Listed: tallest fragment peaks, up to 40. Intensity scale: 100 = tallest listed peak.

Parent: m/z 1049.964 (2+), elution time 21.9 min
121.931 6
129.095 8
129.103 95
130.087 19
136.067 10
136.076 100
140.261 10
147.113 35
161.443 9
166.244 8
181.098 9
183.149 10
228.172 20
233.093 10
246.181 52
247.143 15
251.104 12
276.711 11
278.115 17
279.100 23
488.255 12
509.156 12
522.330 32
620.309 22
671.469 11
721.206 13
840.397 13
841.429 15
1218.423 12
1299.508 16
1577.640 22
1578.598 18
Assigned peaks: imm(Y) at 136.08 | y1-H2O at 129.10 | y2 at 246.18 | y1 at 147.11 | y4 at 522.33 | int(YD) at 279.10 | b5 at 620.31 | y13-NH3 at 1577.64 | b2 at 228.17 | y1-NH3 at 130.09 | int(YN) at 278.12 | b11 at 1299.51 | b7 at 840.40 | b4-NH3 at 488.26 | int(YD-CO) at 251.10 | int(YDDD) at 509.16
Matches:
- KVYNDGYDDDNYDYIVK (90%)
Mods: none
Chemical formula: C94H131N21O34
Share of listed intensity explained: 74%
Bonds covered: 7 of 16
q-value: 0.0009
Neutral mass: 2097.913 Da
Residues the ladder does not order: K1-V2, Y3-D5, G6-Y7, D8-N11, Y12-D13, Y14-I15

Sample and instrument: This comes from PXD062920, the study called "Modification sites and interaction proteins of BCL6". The sample comes from Homo sapiens. The sample: material: BCL6 immunocomplex gel band; extract: BCL6 immunoprecipitation, in-gel trypsin digest; treatment: bait: BCL6. The protease used was trypsin. Mass spectrometer: Orbitrap Fusion Lumos. Fragmentation method: HCD.